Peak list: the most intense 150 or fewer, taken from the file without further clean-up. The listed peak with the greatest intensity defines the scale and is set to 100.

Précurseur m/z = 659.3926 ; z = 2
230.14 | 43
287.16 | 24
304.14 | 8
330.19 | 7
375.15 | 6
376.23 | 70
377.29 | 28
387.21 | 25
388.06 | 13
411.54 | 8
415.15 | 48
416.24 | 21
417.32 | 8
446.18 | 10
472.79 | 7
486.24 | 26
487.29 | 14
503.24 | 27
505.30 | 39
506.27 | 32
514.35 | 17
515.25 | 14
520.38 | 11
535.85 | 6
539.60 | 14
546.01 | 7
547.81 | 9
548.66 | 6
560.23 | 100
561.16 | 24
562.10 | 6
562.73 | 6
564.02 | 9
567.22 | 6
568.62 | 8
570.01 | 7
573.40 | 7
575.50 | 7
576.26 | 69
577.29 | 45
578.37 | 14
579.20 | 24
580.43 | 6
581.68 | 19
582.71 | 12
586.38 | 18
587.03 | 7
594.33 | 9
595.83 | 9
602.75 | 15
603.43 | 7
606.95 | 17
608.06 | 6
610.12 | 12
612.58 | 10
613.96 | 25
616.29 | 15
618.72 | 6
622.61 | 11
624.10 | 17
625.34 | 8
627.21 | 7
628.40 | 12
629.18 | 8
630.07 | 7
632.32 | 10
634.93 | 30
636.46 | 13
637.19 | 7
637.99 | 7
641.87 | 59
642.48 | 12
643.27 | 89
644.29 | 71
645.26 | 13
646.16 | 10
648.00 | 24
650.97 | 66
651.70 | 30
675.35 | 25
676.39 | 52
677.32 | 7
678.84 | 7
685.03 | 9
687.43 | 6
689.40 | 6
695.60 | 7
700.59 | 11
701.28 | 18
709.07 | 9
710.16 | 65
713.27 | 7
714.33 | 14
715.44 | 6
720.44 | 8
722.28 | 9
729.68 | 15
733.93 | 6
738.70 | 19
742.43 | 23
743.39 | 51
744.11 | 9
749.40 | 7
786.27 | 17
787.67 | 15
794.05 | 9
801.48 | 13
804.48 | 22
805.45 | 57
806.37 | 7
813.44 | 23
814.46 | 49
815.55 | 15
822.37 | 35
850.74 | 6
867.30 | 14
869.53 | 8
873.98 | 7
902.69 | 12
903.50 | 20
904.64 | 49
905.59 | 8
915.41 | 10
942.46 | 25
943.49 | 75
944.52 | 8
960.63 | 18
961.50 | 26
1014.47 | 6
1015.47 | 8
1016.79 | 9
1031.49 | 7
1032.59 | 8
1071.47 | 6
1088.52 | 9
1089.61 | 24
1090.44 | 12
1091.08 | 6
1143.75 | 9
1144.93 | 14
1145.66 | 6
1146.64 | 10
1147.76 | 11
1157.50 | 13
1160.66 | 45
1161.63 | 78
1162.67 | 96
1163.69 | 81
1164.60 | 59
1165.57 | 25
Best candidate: [+229.1629]-GQVEVAEK[+229.1629]
ID confidence: 0.99
PTMs: a TMT 6/10/11-plex tag on the N-terminus and a TMT 6/10/11-plex tag on K8 | Mass error: +0.1 ppm | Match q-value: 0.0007 | Source protein: Arsenite methyltransferase (AS3MT, Q9HBK9) | Precursor neutral mass: 1316.771 Da
Annotation:
- b4, 643.27
- y1, 376.23
- y3, 576.26
- b2, 415.15
- y2, 505.30
- a3, 486.24
- a2, 387.21
- y4, 675.35
- b7, 942.46
- b1, 287.16
- b6, 813.44
- b5, 742.43
- y5, 804.48
- y6, 903.50
- b3, 514.35
- y7, 1031.49
- y7-NH3, 1014.47

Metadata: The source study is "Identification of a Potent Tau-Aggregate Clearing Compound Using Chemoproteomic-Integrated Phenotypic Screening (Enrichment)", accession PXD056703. The sample comes from Homo sapiens. Conditions of this sample: strain: SH-SY5Y; material: cell lysate; extract: streptavidin enrichment of probe-labelled proteins. The digest was prepared with trypsin. Fragmentation was carried out by CID, with Orbitrap Fusion Lumos as the instrument. Fragments were measured at unit resolution, so match them within 0.5 m/z.